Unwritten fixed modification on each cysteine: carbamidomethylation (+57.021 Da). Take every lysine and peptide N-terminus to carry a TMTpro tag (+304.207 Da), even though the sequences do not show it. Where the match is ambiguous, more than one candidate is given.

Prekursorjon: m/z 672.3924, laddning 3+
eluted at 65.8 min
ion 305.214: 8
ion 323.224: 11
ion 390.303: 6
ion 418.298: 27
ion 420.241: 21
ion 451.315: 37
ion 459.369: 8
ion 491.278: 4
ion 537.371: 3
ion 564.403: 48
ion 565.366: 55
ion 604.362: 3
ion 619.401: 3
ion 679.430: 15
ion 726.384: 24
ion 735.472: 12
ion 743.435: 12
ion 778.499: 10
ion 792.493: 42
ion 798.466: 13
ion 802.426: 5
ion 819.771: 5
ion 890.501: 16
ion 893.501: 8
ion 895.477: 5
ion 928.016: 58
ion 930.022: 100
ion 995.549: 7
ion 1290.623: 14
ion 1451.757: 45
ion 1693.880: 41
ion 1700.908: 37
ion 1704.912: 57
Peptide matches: {"DALRFLGCVDIK": "99%"}
Monoisotopic mass: 2014.1531 Da
Precursor error: +1.1 ppm
Explained intensity: 35%
Bond coverage: 8 of 11
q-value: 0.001
Source protein: 26S proteasome non-ATPase regulatory subunit 13 (PSMD13, Q9UNM6)
Taxon: Homo sapiens
Neutral mass: 2014.155 Da
Order not fixed by the main ion series: R4-L6, G7-C8
Peak annotations:
| m/z | ion |
|---|---|
| 305.214 | whole tag |
| 420.241 | b1 |
| 451.315 | y1 |
| 491.278 | b2 |
| 564.403 | y2 |
| 604.362 | b3 |
| 679.430 | y3 |
| 726.384 | b10^2 |
| 743.435 | b4-17 |
| 778.499 | y4 |
| 798.466 | y11^2 |
| 890.501 | b5-17 |
| 995.549 | y6 |
| 1451.757 | b10 |

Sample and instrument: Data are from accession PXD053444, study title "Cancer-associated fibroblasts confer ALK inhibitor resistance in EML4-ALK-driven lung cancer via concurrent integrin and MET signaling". The sample analysed here came from Homo sapiens. Urea lysis, reduction/alkylation, Lys-C digestion, TMTpro 16-plex labelling, pooling, high-pH reversed-phase fractionation into 24 concatenated fractions; nanoLC C18 120-min gradient, Q Exactive HF-X, top-20 DDA. The sample: run type: fraction series; extract: whole proteome (no phospho-enrichment); tmt channels: vehicle (DMSO) or ALK inhibitor (AL1), monoculture or coculture with fibroblasts, 4 replicates each; fraction: 01.